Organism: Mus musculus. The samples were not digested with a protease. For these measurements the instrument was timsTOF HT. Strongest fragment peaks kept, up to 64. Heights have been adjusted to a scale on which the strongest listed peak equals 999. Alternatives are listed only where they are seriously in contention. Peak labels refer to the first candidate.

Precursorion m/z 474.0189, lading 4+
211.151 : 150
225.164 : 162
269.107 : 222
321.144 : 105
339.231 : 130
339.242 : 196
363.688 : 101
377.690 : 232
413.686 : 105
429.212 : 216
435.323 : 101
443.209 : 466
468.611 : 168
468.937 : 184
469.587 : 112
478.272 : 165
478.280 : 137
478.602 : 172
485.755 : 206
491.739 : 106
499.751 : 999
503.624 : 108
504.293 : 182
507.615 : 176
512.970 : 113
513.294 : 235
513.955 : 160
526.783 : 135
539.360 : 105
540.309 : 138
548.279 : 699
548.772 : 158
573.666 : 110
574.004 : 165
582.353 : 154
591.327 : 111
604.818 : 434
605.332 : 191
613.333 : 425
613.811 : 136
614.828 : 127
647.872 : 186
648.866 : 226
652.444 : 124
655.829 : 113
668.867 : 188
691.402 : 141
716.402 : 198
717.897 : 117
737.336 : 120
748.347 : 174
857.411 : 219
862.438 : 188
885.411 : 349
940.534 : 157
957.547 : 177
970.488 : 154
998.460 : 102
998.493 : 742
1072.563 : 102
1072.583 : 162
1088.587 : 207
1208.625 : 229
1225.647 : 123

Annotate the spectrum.
- b2 +HM, 269.11
- b5²⁺ +ESR, 321.14
- b6²⁺ +I, 377.69
- b7 +M, 885.41
- b7²⁺, 443.21
- b8 +I, 998.49
- b8²⁺, 499.75
- b9²⁺ +P, 548.28
- b10 +L, 1208.63
- b10²⁺, 604.82
- b11²⁺ +K, 668.87
- y5-NH3, 540.31
- b6-NH3, 737.34
- b12-H2O²⁺, 716.40
- a7, 857.41
- PLK internal, 339.24
- PLKIS internal, 539.36

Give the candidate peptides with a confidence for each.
{"HMESRIMIPLKISPLQ": 0.99}

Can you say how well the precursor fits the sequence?
Against the calculated m/z of 474.0167, the error is +4.7 ppm.